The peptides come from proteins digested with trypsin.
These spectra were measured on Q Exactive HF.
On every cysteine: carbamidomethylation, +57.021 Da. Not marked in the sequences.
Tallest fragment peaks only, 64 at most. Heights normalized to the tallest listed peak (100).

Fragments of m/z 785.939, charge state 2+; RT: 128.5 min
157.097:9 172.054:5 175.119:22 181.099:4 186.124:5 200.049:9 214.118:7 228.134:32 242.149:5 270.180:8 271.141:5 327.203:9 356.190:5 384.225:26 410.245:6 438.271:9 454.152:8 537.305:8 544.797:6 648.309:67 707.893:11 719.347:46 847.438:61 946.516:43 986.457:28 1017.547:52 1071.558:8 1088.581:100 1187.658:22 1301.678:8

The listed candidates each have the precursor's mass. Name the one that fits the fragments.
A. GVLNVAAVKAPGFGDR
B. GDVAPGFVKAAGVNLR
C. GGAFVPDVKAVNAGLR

A; GVLNVAAVKAPGFGDR.

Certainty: very strong, 99%
Peak identities: 157.097 = b2 | 175.119 = y1 | 186.124 = int. NV-CO | 214.118 = int. NV | 228.134 = int. LN | 242.149 = int. VAA | 270.180 = b3 | 327.203 = int. VLN | 356.190 = int. NVAA | 384.225 = b4 | 537.305 = b6-NH3 | 544.797 = y11^2+ | 648.309 = y6 | 707.893 = y14^2+ | 719.347 = y7 | 847.438 = y8 | 946.516 = y9 | 1017.547 = y10 | 1071.558 = y11-NH3 | 1088.581 = y11 | 1187.658 = y12 | 1301.678 = y13